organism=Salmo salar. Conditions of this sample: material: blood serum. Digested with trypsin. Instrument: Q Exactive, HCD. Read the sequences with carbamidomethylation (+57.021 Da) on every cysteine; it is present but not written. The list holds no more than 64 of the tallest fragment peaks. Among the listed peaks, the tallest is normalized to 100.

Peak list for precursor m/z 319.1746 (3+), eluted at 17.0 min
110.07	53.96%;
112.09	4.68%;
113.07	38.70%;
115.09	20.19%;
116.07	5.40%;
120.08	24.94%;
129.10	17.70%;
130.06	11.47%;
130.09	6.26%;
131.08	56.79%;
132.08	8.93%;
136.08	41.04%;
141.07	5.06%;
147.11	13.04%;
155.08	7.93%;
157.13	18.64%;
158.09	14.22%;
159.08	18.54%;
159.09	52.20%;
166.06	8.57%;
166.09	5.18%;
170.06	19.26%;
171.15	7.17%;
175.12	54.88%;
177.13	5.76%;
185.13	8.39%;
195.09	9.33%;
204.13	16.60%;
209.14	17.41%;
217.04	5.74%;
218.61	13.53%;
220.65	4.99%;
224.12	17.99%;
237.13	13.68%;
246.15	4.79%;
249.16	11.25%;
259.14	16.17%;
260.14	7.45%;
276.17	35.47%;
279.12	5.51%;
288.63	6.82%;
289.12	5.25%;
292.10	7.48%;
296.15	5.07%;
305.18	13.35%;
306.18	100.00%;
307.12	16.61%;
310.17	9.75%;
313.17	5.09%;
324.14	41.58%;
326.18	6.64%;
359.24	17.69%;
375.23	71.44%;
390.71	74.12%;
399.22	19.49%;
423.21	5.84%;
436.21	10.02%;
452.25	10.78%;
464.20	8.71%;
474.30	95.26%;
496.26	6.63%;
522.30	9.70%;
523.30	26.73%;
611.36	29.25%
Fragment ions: 175.12 y1+ +R, 276.17 y2+ +T, 375.23 y3+ +V, 474.30 y4+ +V, 611.36 y5+ +H, 306.18 y5++, 399.22 y6++ +W, 159.08 b2+ +GT, 158.09 y1-NH3+, 259.14 y2-NH3+, 390.71 y6-NH3++, 141.07 b2-H2O+, 464.20 b4-H2O+, 131.08 a2+, 313.17 parent-H2O+++, 209.14 int HV-CO, 237.13 int HV, 324.14 int WH, 423.21 int WHV, 110.07 immonium H, 112.09 immonium R-NH3, 159.09 immonium W
Best candidate: GTWHVVTR - 99%
PTMs: none
Chemical formula: C43H66N14O11
Intensity explained: 61%
Peptide ends: one end was not made by the enzyme